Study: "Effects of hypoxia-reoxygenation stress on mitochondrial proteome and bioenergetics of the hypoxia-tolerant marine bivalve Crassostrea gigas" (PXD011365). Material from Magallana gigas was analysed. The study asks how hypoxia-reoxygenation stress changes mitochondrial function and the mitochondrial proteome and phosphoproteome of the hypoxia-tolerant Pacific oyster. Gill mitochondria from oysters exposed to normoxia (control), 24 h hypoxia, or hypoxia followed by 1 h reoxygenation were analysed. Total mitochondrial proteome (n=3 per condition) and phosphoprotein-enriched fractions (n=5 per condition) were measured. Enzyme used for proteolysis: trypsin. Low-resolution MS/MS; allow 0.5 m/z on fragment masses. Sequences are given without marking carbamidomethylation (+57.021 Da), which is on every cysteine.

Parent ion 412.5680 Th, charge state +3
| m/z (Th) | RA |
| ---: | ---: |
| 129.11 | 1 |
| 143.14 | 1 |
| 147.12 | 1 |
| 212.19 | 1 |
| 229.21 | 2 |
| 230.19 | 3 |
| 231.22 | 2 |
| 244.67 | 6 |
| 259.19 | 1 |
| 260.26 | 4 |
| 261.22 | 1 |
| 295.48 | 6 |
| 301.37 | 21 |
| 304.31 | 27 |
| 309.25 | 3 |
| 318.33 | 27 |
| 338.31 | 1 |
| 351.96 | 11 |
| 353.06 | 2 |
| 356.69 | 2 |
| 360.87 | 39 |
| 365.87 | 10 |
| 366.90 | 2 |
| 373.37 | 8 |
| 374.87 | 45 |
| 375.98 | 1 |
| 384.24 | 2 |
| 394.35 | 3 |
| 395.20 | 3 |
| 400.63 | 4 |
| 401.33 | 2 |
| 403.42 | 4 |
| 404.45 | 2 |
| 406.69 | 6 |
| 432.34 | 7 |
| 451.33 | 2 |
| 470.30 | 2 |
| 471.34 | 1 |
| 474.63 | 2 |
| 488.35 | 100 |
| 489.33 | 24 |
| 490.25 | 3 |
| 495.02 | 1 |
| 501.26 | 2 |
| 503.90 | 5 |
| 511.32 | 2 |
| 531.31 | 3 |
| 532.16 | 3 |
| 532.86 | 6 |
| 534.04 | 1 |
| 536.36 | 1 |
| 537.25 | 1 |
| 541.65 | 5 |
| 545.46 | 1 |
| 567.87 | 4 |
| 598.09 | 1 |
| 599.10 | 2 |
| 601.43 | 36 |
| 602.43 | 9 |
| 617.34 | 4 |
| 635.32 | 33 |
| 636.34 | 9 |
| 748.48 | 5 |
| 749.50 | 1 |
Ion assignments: y2 = 260.26; y3 = 373.37; y4 = 488.35; y5 = 601.43; y5++ = 301.37; y8++ = 503.90; y9++ = 567.87; b2 = 230.19; b5 = 635.32; b5++ = 318.33; b7++ = 432.34; b5-H2O = 617.34; b6-H2O++ or y6-H2O++ = 365.87; b6++ or y6++ = 374.87; y4 isotope = 489.33; y5 isotope = 602.43; b5 isotope = 636.34
Best match: TKEEFIDLLK, 0.99
Mods: none
Formula: C57H94N12O18
Calculated monoisotopic mass: 1234.6809 Da
Precursor mass error: +1.0 ppm
Backbone bonds with an ion: 6 of 9
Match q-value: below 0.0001
Precursor neutral mass: 1234.682 Da
Order not shown by the fragments: E3-F5, L9-K10